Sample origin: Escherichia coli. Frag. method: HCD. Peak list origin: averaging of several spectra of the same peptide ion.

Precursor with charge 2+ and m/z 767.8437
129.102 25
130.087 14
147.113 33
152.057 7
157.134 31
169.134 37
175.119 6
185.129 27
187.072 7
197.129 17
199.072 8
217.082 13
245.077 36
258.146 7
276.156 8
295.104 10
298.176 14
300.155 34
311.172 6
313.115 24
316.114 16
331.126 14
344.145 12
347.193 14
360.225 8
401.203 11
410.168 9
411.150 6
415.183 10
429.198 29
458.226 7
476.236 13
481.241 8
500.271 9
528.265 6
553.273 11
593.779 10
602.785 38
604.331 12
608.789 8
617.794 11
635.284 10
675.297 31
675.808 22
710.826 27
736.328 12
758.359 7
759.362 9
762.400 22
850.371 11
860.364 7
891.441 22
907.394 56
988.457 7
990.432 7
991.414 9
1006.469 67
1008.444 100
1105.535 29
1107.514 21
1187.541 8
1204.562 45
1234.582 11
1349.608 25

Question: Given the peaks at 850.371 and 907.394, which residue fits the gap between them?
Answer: The observed gap, 57.023, agrees with the residue mass of glycine (G), 57.021.

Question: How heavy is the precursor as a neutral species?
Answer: Evaluating 2 × (m/z − 1.00728) gives 1533.673 Da.

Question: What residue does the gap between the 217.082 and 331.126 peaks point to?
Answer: A difference of 114.044 is observed; it matches asparagine (N), residue mass 114.043.

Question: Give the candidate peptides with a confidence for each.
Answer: ESNPVTGNTC[Carbamidomethyl]DNVK
Reliability: very strong

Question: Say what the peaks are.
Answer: 129.102 y1-H2O; 130.087 y1-NH3; 147.113 y1; 199.072 b2-H2O; 217.082 b2; 258.146 internal VTG; 298.176 internal PVT; 311.172 internal NPV; 313.115 b3-H2O; 331.126 b3; 360.225 y3; 410.168 b4-H2O; 411.150 b4-NH3; 458.226 y4-NH3; 593.779 y11-H2O(2+); 602.785 y11(2+); 635.284 y5; 736.328 y6; 850.371 y7; 907.394 y8; 990.432 y9-H2O; 991.414 y9-NH3; 1008.444 y9; 1107.514 y10; 1187.541 y11-NH3; 1204.562 y11

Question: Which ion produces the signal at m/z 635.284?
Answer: Ion: y5. m/z: 635.284. Corresponds to the last 5 residues (CDNVK), charge 1+.

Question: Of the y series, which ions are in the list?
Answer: y1, y3, y5, y6, y7, y8, y9, y10 and y11.

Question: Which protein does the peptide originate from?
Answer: Outer membrane protein A (ompA, P0A910), residues 302 to 315.